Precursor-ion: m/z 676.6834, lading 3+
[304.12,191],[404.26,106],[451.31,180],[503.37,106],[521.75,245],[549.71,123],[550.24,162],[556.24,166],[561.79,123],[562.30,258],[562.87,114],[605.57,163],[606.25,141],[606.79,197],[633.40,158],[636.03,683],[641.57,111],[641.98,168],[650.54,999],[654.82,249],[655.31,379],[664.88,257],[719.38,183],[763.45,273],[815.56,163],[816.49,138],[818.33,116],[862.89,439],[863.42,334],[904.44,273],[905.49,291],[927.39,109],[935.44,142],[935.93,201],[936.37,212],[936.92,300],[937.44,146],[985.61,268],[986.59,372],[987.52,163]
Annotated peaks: 304.12 [y2 +ER], 556.24 [y4 +HD], 655.31 [y5 +V], 818.33 [y6 +Y], 633.40 [y11²⁺], 404.26 [b1 +[+304.2071]-V], 503.37 [b2 +V], 650.54 [b3 +F], 862.89 [b13²⁺], 927.39 [b14²⁺ +E], 451.31 [y7-H2O²⁺], 763.45 [b4 or y13²⁺]
Matches:
#1 [+304.2071]-VVFLSGSDTYVHDER	99%
Mods: a TMTpro tag on the N-terminus
Formula: C84[13C]7H139N21[15N]2O29
Bond coverage: 9 of 14
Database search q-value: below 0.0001
From protein: Uncharacterized protein (KY5_7900c, A0A291QMY5)
Species: Streptomyces formicae
Measured neutral mass: 2027.028 Da
Stretches of unproven order: S5-T9, H12-D13

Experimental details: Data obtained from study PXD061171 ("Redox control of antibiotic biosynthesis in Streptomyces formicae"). The sample analysed here came from Streptomyces formicae. Sample conditions: material: whole-cell biomass; medium: SFM agar; time: 5 days growth. The proteins had been digested by trypsin. Fragmentation: CID; instrument: Orbitrap Eclipse. MS2 resolution: low (0.5 m/z tolerance).